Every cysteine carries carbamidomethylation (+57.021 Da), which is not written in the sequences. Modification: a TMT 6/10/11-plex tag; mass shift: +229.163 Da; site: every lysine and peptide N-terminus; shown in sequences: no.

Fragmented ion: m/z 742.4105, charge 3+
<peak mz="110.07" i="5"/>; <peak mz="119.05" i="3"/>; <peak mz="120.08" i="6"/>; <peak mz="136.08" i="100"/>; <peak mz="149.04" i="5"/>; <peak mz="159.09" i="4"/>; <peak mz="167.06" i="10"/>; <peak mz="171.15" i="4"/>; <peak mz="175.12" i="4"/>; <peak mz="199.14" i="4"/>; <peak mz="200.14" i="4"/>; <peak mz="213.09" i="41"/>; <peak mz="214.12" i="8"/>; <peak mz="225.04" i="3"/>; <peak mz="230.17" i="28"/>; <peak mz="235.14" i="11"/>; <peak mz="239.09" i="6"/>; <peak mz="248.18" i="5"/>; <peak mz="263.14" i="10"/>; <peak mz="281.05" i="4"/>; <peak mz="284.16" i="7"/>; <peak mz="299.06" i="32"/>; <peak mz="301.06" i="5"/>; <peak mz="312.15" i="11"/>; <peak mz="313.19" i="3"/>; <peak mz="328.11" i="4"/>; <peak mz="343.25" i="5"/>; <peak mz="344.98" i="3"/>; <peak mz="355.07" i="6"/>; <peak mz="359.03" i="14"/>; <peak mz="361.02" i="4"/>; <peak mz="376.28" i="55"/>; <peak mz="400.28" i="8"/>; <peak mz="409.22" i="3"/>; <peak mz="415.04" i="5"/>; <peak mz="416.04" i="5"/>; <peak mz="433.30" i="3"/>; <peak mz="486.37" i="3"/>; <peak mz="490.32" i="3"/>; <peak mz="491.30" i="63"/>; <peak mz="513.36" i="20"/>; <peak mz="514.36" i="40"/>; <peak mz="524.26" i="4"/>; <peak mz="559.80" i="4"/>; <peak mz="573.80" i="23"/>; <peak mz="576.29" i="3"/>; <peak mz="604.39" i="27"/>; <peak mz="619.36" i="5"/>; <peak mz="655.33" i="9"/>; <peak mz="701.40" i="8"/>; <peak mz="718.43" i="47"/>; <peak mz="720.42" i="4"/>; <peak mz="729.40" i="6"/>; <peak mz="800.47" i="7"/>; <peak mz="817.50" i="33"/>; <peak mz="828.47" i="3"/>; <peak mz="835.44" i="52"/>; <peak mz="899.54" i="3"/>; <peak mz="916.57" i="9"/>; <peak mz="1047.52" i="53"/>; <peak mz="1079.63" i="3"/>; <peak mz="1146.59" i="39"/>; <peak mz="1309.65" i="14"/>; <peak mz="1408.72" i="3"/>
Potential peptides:
  LFETDPDVYVVNLDK - near certain
Modifications: only the fixed ones
Formula: C97[13C]8H163N19[15N]2O31
Calculated mass: 2224.2033 Da
Precursor mass error: +2.9 ppm
Bond coverage: 12 of 14
Protein: dTDP-glucose 4,6-dehydratase (rfbB, A0ABX6NBG7)
Position in protein: 20-34
Species: Oceanidesulfovibrio marinus
Measured neutral mass: 2224.210 Da
Specificity: one end was not made by the enzyme
Residues the ladder does not order: T4-D5, P6-D7
Assigned peaks: 376.28: y1, 491.30: y2, 604.39: y3, 718.43: y4, 817.50: y5, 916.57: y6, 1079.63: y7, 343.25: b1, 490.32: b2, 619.36: b3, 835.44: b5, 1047.52: b7, 1146.59: b8, 1309.65: b9, 1408.72: b10, 701.40: y4-NH3, 800.47: y5-NH3, 899.54: y6-NH3, 171.15: int. VV-CO, 199.14: int. VV, 213.09: int. DP, 214.12: int. VN, 235.14: int. VY-CO, 263.14: int. VY, 312.15: int. PDV, 313.19: int. VVN, 328.11: int. DPD, 120.08: F immonium, 136.08: Y immonium, 230.17: tag ion

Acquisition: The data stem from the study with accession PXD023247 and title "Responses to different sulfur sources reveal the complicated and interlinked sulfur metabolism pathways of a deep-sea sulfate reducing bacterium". Species: Oceanidesulfovibrio marinus. Experimental condition: run type: fraction series; strain: CS1; material: cells. Protein digestion was performed with trypsin. The measurements used Q Exactive Plus as the mass spectrometer and HCD for fragmentation.